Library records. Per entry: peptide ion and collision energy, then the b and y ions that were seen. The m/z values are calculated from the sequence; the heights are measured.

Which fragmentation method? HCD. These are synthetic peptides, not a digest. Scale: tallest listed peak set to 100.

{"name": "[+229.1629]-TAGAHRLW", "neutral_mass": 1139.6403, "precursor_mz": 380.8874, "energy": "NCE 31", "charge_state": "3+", "peaks": [[205.097,12,"y1"],[306.174,33,"y4++"],[331.218,29,"b1"],[334.190,8,"b5++"],[341.693,5,"y5++"],[370.204,3,"y6++"],[402.255,41,"b2"],[412.240,27,"b6++"],[459.276,100,"b3"],[468.782,4,"b7++"],[474.282,40,"y3"],[530.314,48,"b4"],[611.341,55,"y4"],[682.378,11,"y5"],[739.400,15,"y6"],[810.437,5,"y7"]]}

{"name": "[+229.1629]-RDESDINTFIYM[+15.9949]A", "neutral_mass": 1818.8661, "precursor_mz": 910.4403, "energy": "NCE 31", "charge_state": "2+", "peaks": [[237.090,24,"y2"],[386.271,2,"b1"],[400.154,27,"y3"],[501.298,6,"b2"],[513.238,4,"y4"],[530.267,5,"b7++"],[580.791,33,"b8++"],[630.341,3,"b3"],[654.325,86,"b9++"],[660.306,3,"y5"],[710.867,100,"b10++"],[717.373,1,"b4"],[792.399,60,"b11++"],[832.400,21,"b5"],[865.917,25,"b12++"],[875.397,2,"y7"],[945.484,5,"b6"],[1059.527,7,"b7"],[1160.574,7,"b8"],[1307.643,18,"b9"],[1420.727,23,"b10"],[1583.790,9,"b11"]]}

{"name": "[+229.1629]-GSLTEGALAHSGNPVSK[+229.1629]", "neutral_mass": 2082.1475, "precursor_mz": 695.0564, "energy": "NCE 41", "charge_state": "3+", "peaks": [[287.192,6,"b1"],[374.224,8,"b2"],[376.276,36,"y1"],[463.308,58,"y2"],[487.308,20,"b3"],[527.796,3,"y8++"],[562.376,12,"y3"],[583.822,3,"b10++"],[588.355,19,"b4"],[627.338,5,"b11++"],[659.429,64,"y4"],[712.870,3,"b13++"],[717.398,23,"b5"],[761.397,2,"b14++"],[773.472,9,"y5"],[774.419,62,"b6"],[830.493,13,"y6"],[845.457,100,"b7"],[917.525,22,"y7"],[958.541,48,"b8"],[1029.578,38,"b9"],[1054.584,4,"y8"],[1125.621,3,"y9"]]}

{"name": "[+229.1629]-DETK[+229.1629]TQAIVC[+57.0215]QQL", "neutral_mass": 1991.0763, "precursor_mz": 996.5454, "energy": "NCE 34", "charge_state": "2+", "peaks": [[132.102,2,"y1"],[260.160,5,"y2"],[345.197,13,"b1"],[388.219,2,"y3"],[474.240,8,"b2"],[548.250,3,"y4"],[575.287,3,"b3"],[581.329,36,"b6++"],[616.848,100,"b7++"],[673.390,89,"b8++"],[722.924,51,"b9++"],[802.940,18,"b10++"],[866.969,17,"b11++"],[930.998,11,"b12++"],[1033.593,4,"b5"],[1161.652,12,"b6"],[1232.689,19,"b7"],[1345.773,15,"b8"],[1444.841,8,"b9"],[1604.872,2,"b10"]]}

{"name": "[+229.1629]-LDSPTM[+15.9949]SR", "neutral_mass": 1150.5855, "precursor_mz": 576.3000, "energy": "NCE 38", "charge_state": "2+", "peaks": [[175.119,33,"y1"],[262.151,14,"y2"],[343.254,23,"b1"],[458.281,100,"b2"],[545.313,39,"b3"],[607.287,4,"y5"],[642.366,2,"b4"],[694.319,20,"y6"],[743.414,22,"b5"],[809.346,5,"y7"],[890.449,4,"b6"]]}

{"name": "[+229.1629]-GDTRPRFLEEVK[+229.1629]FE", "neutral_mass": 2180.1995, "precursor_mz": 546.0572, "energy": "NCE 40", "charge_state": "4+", "peaks": [[148.060,5,"y1"],[287.192,3,"b1"],[295.129,8,"y2"],[330.187,3,"b4++"],[402.219,100,"b2"],[434.577,1,"b9+++"],[477.591,4,"b10+++"],[560.321,1,"y11+++"],[594.003,53,"y12+++"],[629.700,3,"b12+++"],[651.362,3,"b9++"],[652.387,12,"y3"],[715.883,4,"b10++"],[751.455,4,"y4"],[761.927,7,"y10++"],[765.417,2,"b11++"],[880.498,2,"y5"]]}

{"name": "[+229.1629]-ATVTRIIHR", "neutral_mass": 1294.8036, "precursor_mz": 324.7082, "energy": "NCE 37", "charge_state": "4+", "peaks": [[156.593,2,"y2++"],[175.119,71,"y1"],[269.677,1,"y4++"],[301.207,100,"b1"],[312.178,31,"y2"],[347.727,4,"y5++"],[379.740,15,"b5++"],[398.251,25,"y6++"],[402.255,51,"b2"],[425.262,23,"y3"],[447.785,7,"y7++"],[501.323,8,"b3"],[538.346,26,"y4"],[602.371,5,"b4"],[694.447,1,"y5"]]}